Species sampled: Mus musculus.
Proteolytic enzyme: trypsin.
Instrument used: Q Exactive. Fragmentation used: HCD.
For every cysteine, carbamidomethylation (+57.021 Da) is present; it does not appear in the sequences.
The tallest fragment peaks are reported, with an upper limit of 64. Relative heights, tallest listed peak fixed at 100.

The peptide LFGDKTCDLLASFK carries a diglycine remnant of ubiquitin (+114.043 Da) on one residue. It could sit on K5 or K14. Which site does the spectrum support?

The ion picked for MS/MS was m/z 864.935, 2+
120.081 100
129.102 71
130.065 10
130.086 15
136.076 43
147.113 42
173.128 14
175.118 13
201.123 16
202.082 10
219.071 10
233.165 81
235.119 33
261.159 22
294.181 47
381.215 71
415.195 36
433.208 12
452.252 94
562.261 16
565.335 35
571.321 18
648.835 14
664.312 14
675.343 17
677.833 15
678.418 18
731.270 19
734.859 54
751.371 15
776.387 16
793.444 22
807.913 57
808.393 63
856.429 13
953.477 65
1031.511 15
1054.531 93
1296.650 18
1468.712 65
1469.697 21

K5 is the modified position, so the peptide reads LFGDK[+114.0429]TCDLLASFK. Take y3 at 381.215, y4 at 452.252 and y9 at 1054.531: this evidence fits K5 and not K14.

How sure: 0.99
Explained peaks: [(120.081, "F immonium"), (452.252, "y4"), (1054.531, "y9"), (233.165, "a2"), (129.102, "y1-H2O"), (381.215, "y3"), (1468.712, "y12"), (953.477, "y8"), (808.393, "y13²⁺"), (734.859, "y12²⁺"), (294.181, "y2"), (147.113, "y1"), (415.195, "b4-H2O"), (565.335, "y5"), (261.159, "b2"), (793.444, "y7"), (1296.650, "y10"), (678.418, "y6"), (675.343, "b5"), (562.261, "int(FGDK[+114.0429])"), (776.387, "b6"), (130.086, "y1-NH3"), (648.835, "y10²⁺"), (856.429, "p-NH3²⁺"), (433.208, "b4")]